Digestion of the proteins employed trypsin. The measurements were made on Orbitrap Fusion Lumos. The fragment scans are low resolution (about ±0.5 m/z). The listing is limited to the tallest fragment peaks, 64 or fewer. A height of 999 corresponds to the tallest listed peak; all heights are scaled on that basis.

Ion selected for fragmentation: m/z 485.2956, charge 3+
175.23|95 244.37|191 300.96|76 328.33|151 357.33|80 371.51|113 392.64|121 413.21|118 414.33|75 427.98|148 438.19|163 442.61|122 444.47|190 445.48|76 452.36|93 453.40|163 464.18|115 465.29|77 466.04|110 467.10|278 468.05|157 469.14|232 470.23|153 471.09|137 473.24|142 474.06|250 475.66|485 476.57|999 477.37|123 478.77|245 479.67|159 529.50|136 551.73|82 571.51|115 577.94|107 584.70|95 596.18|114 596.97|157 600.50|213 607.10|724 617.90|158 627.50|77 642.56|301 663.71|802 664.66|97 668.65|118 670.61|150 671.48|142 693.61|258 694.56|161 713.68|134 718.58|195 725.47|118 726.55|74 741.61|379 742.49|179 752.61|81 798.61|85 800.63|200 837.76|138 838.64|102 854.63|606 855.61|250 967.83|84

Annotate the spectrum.
175.23 y1, 244.37 y4^2+, 300.96 y5^2+, 357.33 y6^2+, 371.51 b7^2+, 427.98 b8^2+, 475.66 b9-18^2+, 571.51 y10^2+ or b5, 600.50 y5, 607.10 y11^2+, 663.71 y12^2+, 670.61 b6, 713.68 y6, 741.61 b7, 742.49 b7 isotope, 854.63 b8, 855.61 b8 isotope, 967.83 b9

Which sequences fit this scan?
KIAEEVAIIPSKR [99%]

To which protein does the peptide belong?
40S ribosomal protein S17 (SELMODRAFT_228129, D8RLW3), residues 33 to 45.

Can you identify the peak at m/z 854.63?
m/z 854.63 is identified as b8, representing the first 8 residues (KIAEEVAI), charge 1+.